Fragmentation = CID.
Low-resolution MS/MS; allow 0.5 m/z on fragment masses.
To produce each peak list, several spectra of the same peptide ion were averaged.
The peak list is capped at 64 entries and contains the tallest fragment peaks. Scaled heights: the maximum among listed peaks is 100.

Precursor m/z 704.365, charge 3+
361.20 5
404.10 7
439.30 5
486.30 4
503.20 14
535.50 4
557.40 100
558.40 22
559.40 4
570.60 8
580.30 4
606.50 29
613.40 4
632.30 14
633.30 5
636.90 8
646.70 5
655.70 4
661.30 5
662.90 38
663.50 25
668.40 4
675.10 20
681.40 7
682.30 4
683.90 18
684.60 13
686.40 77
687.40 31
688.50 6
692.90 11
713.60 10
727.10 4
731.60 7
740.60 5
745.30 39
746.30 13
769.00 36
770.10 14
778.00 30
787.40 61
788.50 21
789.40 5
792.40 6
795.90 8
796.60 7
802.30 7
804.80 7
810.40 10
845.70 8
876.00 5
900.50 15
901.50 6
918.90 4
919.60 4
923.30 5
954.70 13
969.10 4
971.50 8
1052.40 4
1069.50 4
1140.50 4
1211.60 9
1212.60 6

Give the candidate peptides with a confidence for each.
GQAM[Oxidation]VEIGPGLAALTEPVGER
Certainty: 99%

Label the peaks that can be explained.
| m/z | ion |
|---|---|
| 361.20 | y3+ |
| 404.10 | b4+ |
| 503.20 | b5+ |
| 557.40 | y5+ |
| 558.40 | y5+ iso1 |
| 606.50 | b13++ |
| 632.30 | b6+ |
| 633.30 | b6+ iso1 |
| 662.90 | b14++ |
| 668.40 | y6-H2O+ |
| 675.10 | y14-H2O++ |
| 683.90 | y14++ |
| 686.40 | y6+ |
| 687.40 | y6+ iso1 |
| 713.60 | b15++ |
| 740.60 | y15++ |
| 745.30 | b7+ |
| 746.30 | b7+ iso1 |
| 769.00 | b16-H2O++ |
| 778.00 | b16++ |
| 787.40 | y7+ |
| 788.50 | y7+ iso1 |
| 802.30 | b8+ |
| 876.00 | b18++ |
| 900.50 | y8+ |
| 901.50 | y8+ iso1 |
| 954.70 | y19-H2O++ |
| 969.10 | b20++ |
| 971.50 | y9+ |
| 1069.50 | b11+ |
| 1140.50 | b12+ |
| 1211.60 | b13+ |

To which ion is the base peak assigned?
m/z 557.40 represents y5+, namely the last 5 residues (PVGER), charge 1+.

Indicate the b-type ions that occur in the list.
b4, b5, b6, b7, b8, b11, b12, b13, b14, b15, b16, b18 and b20.

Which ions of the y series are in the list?
y3, y5, y6, y7, y8, y9, y14 and y15.